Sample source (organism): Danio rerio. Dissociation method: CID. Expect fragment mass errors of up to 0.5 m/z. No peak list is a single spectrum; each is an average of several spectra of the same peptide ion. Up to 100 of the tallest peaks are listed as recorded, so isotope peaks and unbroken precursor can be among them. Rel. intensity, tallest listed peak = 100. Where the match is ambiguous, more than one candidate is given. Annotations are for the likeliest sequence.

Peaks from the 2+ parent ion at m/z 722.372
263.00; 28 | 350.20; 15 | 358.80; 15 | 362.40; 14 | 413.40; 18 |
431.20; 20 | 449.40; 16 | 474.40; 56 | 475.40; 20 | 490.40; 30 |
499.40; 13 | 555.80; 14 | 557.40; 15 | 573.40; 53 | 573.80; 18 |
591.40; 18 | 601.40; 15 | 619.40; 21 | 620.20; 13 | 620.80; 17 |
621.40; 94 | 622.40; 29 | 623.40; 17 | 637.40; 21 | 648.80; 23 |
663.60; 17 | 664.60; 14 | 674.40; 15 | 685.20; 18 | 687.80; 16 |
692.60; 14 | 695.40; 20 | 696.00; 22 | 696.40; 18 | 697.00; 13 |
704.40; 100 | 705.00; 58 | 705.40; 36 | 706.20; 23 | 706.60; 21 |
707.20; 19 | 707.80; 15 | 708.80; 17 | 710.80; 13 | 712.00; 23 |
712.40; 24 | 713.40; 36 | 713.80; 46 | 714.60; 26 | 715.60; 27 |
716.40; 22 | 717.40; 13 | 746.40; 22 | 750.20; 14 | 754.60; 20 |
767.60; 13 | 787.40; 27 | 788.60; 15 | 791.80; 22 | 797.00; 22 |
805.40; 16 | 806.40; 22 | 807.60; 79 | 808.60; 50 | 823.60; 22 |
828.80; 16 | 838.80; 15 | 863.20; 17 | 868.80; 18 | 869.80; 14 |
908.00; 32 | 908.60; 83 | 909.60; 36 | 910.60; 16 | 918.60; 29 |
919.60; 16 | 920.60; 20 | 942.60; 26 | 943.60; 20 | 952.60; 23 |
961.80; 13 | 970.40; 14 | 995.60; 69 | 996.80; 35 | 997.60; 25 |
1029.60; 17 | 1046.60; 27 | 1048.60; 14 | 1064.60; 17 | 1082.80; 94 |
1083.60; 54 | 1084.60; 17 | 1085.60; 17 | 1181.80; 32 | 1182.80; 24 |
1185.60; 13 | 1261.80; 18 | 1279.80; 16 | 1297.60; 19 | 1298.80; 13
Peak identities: 474.40 y4, 621.40 y5 +F, 807.60 y7 +SV, 908.60 y8 +T, 995.60 y9 +S, 1082.80 y10 +S, 1181.80 y11 +V, 591.40 y11(2+), 362.40 b3 +FDV, 449.40 b4 +S, 637.40 b6 +ST, 1085.60 b10, 431.20 b4-H2O, 619.40 b6-H2O, 1279.80 b12-H2O or y12-NH3, 713.80 precursor-H2O(2+), 475.40 y4 M+1, 622.40 y5 M+1, 808.60 y7 M+1, 909.60 y8 M+1, 1182.80 y11 M+1
Likeliest peptide: FDVSSTSVFDVLK (almost certain)
Modifications: none
Formula: C66H102N14O22
Stretches of unproven order: F1-D2, S7-V8, V11-K13